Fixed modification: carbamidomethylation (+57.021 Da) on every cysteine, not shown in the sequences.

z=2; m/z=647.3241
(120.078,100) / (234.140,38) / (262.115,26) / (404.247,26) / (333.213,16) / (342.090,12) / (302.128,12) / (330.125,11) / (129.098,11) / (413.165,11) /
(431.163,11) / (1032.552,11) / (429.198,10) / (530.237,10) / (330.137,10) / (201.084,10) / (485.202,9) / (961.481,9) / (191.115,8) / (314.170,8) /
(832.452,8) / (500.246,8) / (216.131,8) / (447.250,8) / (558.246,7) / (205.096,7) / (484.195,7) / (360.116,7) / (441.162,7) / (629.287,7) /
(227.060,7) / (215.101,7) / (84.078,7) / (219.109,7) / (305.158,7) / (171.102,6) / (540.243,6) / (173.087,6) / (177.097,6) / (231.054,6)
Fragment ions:
333.213,y3 +VSK
404.247,y4 +A
832.452,y8
961.481,y9 +E
262.115,b3 +GGF
216.131,y2-H2O
Putative peptide: GGFAEDDVVAVSK (confidence 90%)
Modifications: none | Chemical formula: C56H88N14O21 | Explained intensity: 19% | Bond coverage: 5 of 12 | From protein: Autonomous glycyl radical cofactor (grcA, A6TCJ1) | Residues: 36-48 | Taxon: Klebsiella pneumoniae | Residues whose order the peaks leave open: G1-F3, D6-V9, V11-K13

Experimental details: Material from Klebsiella pneumoniae was analysed. Sample details: extract: phosphopeptide enrichment. Proteins were proteolysed with trypsin. Source instrument: TripleTOF 5600.